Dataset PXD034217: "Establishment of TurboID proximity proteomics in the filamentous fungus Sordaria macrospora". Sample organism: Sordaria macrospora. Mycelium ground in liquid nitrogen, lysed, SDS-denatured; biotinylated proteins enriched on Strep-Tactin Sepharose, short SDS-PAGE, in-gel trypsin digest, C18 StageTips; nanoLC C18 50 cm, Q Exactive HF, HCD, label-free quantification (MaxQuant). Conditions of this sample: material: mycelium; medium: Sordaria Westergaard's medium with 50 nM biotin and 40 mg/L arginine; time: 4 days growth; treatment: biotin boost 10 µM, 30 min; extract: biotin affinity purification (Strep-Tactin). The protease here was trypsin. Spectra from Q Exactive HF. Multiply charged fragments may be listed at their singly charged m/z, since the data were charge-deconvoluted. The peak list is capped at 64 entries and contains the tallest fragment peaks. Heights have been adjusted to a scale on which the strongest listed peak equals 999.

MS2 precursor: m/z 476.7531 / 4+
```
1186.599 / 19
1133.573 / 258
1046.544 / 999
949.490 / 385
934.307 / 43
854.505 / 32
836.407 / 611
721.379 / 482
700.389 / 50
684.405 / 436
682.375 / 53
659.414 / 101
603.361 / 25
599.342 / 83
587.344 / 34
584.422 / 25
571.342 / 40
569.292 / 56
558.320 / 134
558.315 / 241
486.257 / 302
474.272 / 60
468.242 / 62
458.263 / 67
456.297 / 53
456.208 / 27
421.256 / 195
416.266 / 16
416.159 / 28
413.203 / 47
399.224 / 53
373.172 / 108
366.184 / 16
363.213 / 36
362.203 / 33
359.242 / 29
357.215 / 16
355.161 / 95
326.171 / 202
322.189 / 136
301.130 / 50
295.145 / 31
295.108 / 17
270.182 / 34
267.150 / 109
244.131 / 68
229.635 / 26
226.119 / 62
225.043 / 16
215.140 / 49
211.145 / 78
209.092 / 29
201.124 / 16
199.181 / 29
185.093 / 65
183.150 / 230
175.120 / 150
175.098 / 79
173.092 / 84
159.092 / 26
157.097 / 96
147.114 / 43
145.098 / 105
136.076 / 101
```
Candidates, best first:
* DKEIITASPLDYHVFR, secure, 99%
Mods: none
Mass error: -0.4 ppm
Share of listed intensity explained: 77%
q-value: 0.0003
Protein: PRO22 (pro22, A0A8S8ZZ05)
Neutral mass: 1902.983 Da
Order not fixed by the main ion series: D1-K2
Matched peaks:
* 136.076 = imm Y
* 145.098 = int(TA-CO)
* 157.097 = int(SP-CO)
* 173.092 = int(TA)
* 175.120 = y1
* 183.150 = int(PL-CO)
* 185.093 = int(SP)
* 211.145 = int(PL)
* 215.140 = int(IT)
* 226.119 = b2-H2O
* 244.131 = b2
* 301.130 = int(YH)
* 322.189 = y2
* 326.171 = int(PLD)
* 355.161 = b3-H2O
* 373.172 = b3
* 413.203 = int(SPLD)
* 416.159 = int(DYH)
* 421.256 = y3
* 458.263 = a4
* 468.242 = b4-H2O
* 486.257 = b4
* 558.315 = y4
* 571.342 = a5
* 599.342 = b5
* 682.375 = b6-H2O
* 700.389 = b6
* 721.379 = y5
* 836.407 = y6
* 949.490 = y7
* 1046.544 = y8
* 1133.573 = y9
* 1186.599 = y10-H2O